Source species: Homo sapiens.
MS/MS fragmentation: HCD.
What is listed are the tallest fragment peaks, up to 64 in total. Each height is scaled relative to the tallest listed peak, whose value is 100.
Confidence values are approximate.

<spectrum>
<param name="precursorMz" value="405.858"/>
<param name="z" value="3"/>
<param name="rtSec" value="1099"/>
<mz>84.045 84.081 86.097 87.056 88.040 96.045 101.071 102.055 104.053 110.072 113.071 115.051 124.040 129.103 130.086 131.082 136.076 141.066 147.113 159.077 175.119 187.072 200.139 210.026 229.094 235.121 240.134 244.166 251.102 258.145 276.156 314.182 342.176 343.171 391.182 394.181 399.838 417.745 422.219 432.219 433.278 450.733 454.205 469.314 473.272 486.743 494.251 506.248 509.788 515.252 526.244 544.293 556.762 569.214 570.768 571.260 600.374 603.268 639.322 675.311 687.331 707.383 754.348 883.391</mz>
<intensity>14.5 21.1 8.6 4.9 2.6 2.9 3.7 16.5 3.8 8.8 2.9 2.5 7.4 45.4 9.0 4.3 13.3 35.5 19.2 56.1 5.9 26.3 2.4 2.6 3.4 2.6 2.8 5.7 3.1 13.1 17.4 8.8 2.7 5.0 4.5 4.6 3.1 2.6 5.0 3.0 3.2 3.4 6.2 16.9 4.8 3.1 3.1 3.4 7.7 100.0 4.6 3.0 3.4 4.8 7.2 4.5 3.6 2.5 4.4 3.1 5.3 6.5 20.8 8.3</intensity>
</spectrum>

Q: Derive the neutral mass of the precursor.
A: From (m/z − 1.00728) × 3 we get 1214.552 Da.

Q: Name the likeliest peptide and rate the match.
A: GEGERPAQN(+0.98)EK - firm

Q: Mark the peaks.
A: {"147.113": "y1", "276.156": "y2", "391.182": "y3", "687.331": "y6", "422.219": "y7²⁺", "486.743": "y8²⁺", "515.252": "y9²⁺", "187.072": "b2", "129.103": "y1-H2O", "130.086": "y1-NH3", "258.145": "y2-H2O", "506.248": "y9-H2O²⁺", "570.768": "y10-H2O²⁺", "571.260": "y10-NH3²⁺", "159.077": "a2", "343.171": "internal-GER", "84.045": "Imm-E-H2O", "84.081": "Imm-K-NH3", "101.071": "Imm-Q", "102.055": "Imm-E"}

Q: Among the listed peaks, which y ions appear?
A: y1, y2, y3, y6, y7, y8 and y9.

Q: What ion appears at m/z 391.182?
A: That's y3 at m/z 391.182, in other words the last 3 residues (NEK), charge 1+.

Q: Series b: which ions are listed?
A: b2.